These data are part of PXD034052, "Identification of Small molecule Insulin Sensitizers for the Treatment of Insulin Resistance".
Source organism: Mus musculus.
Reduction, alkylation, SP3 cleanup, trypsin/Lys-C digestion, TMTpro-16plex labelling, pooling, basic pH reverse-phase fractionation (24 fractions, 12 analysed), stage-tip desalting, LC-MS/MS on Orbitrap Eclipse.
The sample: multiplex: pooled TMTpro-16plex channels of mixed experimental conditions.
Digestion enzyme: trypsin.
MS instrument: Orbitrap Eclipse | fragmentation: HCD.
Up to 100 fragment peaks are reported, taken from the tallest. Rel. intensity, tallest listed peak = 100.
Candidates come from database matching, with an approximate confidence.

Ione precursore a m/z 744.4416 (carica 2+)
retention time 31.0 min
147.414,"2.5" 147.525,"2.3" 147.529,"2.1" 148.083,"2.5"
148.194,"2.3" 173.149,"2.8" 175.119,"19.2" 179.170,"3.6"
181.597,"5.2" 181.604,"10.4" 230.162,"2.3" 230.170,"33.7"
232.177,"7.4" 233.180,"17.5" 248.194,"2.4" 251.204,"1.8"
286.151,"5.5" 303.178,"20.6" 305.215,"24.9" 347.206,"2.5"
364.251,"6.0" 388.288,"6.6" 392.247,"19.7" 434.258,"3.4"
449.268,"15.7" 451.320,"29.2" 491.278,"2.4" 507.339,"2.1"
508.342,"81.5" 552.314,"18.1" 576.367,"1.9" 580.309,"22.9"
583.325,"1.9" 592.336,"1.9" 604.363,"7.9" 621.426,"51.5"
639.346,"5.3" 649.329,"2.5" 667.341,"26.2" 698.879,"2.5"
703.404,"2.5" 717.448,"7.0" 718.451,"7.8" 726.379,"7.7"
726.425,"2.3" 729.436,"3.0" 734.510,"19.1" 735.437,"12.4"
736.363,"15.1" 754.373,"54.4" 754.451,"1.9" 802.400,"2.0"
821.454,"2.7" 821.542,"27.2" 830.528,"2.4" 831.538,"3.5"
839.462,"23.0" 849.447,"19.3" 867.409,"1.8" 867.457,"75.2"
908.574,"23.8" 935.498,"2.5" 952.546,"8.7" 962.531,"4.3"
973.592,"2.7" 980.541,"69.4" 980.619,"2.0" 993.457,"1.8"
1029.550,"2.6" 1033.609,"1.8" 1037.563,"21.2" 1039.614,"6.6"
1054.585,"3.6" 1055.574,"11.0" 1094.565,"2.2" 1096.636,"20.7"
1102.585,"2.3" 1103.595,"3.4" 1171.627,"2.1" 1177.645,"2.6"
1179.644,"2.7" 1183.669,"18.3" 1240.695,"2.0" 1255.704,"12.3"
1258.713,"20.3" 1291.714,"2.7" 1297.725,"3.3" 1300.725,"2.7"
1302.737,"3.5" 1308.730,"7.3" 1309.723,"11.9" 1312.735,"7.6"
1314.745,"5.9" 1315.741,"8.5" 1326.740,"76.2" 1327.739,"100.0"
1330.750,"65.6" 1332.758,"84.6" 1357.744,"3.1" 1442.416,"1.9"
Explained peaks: 305.22 = cleaved tag; 364.25 = a1; 392.25 = b1; 449.27 = b2; 451.32 = y1; 508.34 = y2; 552.31 = a3; 580.31 = b3; 621.43 = y3; 639.35 = a4; 649.33 = b4-H2O; 667.34 = b4; 726.38 = a5; 734.51 = y4; 735.44 = parent-H2O++; 736.36 = b5-H2O; 754.37 = b5; 821.54 = y5; 839.46 = a6; 849.45 = b6-H2O; 867.46 = b6; 908.57 = y6; 952.55 = a7; 962.53 = b7-H2O; 980.54 = b7; 1037.56 = b8; 1039.61 = y7; 1096.64 = y8
Ranked matches:
#1 [TMTpro]-SGMSSLLGK[TMTpro] [near certain, 99%]
Modified residues: a TMTpro tag on the N-terminus and a TMTpro tag on K9 | Monoisotopic mass: 1486.8674 Da | Error: +0.8 ppm | Share of listed intensity explained: 51% | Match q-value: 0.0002 | Species: Mus musculus | Neutral mass: 1486.869 Da | Specificity: one end was not made by the enzyme